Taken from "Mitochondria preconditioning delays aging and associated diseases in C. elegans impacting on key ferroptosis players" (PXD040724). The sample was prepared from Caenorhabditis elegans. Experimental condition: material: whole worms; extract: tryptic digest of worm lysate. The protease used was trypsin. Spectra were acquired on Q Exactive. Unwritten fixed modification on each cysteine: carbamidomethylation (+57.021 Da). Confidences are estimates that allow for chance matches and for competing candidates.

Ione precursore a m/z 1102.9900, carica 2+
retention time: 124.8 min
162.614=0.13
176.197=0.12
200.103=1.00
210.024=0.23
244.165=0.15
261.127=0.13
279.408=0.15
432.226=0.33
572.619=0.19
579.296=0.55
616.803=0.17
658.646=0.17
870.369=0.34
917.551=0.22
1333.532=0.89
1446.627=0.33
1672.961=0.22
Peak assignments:
200.103,b2
1333.532,y11
579.296,y5
870.369,y7
1446.627,y12
432.226,y4
261.127,y2-NH3
ID: AQISTEELGDQYCMFGPMK - 90%
Modified residues: only the fixed ones; Calculated mass: 2203.9588 Da; Mass error: +3.0 ppm; Backbone bonds with an ion: 6 of 18; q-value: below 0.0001; Protein match: Glycogen [starch] synthase (gsy-1, Q9U2D9); Position in protein: 68-86; Measured neutral mass: 2203.965 Da